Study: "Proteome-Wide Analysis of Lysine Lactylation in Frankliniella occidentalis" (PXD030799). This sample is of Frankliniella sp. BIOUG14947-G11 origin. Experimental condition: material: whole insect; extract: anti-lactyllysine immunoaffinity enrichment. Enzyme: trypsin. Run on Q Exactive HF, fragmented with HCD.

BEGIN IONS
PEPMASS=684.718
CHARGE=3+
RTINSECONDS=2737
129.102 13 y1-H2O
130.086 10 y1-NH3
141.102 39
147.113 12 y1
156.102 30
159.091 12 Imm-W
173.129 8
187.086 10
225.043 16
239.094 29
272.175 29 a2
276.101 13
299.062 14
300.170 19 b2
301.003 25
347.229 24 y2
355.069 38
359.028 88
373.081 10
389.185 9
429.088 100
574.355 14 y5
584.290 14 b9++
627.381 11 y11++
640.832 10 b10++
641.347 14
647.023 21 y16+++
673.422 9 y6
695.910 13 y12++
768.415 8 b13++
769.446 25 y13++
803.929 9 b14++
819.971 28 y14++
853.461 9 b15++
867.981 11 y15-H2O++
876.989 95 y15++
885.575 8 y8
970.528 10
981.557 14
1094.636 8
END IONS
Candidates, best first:
#1 LWNTFHRPDLVVGAVK(lac)K (90%)
PTMs: lactylation on K16
Molecular formula: C96H150N26O24
Theoretical neutral mass: 2051.1316 Da
Backbone bonds with an ion: 14 of 16
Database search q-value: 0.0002
Protein: Aldo-keto reductase family 1 member B1 (LOC113211961, A0A6J1SZR3)